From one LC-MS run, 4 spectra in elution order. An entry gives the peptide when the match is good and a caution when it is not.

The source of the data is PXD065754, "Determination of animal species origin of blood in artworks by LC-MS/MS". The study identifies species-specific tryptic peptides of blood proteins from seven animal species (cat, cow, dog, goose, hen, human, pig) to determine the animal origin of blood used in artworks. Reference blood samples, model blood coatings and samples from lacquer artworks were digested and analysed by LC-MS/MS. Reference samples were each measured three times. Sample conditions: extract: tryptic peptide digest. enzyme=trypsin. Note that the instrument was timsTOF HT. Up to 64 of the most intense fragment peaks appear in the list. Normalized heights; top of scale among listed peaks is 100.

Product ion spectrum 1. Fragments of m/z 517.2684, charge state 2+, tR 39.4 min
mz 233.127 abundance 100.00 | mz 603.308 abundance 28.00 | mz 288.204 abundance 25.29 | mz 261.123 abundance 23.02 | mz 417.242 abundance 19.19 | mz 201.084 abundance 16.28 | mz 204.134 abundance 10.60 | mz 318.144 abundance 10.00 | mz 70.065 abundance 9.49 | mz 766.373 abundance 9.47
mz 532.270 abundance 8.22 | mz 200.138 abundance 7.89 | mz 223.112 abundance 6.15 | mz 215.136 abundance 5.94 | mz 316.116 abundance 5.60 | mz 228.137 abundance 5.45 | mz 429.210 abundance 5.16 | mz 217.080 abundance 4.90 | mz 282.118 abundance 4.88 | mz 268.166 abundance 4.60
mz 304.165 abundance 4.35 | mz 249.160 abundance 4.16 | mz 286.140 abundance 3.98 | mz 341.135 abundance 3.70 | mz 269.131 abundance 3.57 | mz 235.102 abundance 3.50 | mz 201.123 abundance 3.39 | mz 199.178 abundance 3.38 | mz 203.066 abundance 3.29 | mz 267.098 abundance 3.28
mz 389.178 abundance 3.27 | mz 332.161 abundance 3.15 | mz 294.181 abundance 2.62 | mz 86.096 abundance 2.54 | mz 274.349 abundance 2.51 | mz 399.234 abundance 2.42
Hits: {"LGPYADELR": "99%"}
Precursor error: -1.7 ppm
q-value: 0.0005
Protein: Apolipoprotein A-IV (APOA4, M3W955)
Species: Felis catus
Assigned peaks:
mz,ion
603.308,y5
288.204,y2
417.242,y3
318.144,int GPY
70.065,imm. P
766.373,y6
532.270,y4
316.116,int ADE
268.166,b3
389.178,int GPYA
332.161,int PYA
86.096,imm. L/I
399.234,y3-H2O

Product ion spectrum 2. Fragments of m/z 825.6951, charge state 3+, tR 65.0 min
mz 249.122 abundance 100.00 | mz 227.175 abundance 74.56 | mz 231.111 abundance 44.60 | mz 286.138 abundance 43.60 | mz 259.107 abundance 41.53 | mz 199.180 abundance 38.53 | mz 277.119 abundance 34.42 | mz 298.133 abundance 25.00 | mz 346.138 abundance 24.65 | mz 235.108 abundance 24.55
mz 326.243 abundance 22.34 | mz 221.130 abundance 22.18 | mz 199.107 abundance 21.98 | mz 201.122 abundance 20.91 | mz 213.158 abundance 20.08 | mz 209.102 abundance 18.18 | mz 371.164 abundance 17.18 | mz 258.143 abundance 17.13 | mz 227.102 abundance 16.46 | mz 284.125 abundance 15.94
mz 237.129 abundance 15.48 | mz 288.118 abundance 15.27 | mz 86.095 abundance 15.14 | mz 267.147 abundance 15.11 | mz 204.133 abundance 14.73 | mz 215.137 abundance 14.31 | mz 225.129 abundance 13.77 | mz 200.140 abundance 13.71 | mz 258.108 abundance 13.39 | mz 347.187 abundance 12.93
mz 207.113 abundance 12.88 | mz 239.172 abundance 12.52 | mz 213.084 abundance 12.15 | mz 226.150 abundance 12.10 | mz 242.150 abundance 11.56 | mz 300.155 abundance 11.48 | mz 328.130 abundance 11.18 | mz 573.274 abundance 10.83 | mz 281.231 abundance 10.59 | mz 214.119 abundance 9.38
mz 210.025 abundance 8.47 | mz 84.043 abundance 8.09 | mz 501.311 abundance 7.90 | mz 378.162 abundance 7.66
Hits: no reliable match

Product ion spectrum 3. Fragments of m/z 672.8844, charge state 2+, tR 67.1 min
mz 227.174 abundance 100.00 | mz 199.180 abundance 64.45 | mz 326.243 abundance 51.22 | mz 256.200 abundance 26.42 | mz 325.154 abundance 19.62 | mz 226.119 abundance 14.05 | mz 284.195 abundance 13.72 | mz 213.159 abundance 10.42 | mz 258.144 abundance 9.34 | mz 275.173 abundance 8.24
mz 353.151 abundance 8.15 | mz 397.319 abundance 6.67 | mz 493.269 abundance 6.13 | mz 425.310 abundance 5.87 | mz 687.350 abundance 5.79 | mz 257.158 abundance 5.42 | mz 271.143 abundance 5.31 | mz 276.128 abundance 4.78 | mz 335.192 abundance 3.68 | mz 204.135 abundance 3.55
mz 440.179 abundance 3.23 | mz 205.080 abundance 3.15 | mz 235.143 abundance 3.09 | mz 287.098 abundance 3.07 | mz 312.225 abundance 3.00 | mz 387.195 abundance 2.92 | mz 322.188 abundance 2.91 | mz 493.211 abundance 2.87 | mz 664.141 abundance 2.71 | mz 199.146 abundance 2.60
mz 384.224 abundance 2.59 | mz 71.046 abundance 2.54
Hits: unknown

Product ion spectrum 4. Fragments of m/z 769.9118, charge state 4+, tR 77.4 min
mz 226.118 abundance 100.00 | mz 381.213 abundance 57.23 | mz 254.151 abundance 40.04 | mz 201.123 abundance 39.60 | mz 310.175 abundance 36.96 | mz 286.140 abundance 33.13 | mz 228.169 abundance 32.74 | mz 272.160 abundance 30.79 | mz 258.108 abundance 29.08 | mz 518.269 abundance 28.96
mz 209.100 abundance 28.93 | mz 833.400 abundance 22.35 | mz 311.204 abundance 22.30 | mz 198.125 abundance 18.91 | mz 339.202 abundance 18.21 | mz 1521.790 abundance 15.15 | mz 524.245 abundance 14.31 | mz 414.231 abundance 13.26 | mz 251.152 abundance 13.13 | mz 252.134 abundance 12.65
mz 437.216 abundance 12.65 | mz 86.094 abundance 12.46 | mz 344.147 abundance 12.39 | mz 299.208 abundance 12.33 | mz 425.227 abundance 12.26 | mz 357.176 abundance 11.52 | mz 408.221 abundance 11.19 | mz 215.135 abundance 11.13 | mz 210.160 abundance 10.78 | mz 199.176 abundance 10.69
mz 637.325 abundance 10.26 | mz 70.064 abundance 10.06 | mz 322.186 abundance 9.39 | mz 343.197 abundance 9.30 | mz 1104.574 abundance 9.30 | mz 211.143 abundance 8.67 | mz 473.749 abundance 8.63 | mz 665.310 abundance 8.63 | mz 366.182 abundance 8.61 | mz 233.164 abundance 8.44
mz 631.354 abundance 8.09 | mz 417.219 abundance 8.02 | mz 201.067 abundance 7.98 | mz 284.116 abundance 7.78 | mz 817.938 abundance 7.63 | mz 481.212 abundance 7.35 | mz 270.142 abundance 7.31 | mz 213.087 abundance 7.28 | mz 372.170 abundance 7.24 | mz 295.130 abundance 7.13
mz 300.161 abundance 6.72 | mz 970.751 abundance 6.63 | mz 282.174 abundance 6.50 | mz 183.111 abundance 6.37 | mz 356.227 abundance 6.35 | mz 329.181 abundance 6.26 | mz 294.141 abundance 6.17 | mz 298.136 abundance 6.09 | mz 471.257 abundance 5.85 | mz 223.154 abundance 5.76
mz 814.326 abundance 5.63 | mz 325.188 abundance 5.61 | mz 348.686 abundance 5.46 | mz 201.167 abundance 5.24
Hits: {"KVADALTTAVAHLDDLPGALSALSDLHAYK": "90%"}
Precursor error: -1.9 ppm
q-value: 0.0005
Assigned peaks:
mz,ion
226.118,int PGA
381.213,y3
254.151,int TAV-H2O
310.175,y2
286.140,int VAD
228.169,b2
272.160,int TAV
258.108,int ADA
518.269,y4
833.400,y7
339.202,int LPGA
1521.790,b15
414.231,b4
437.216,int AHLD
86.094,imm. L/I
344.147,int LDD
299.208,b3
357.176,int VADA
210.160,b2-H2O
70.064,imm. P
322.186,int AHL
343.197,int TAVA
1104.574,y10
211.143,b2-NH3
473.749,y8++
631.354,y5
417.219,y7++
817.938,b16++
329.181,int GALS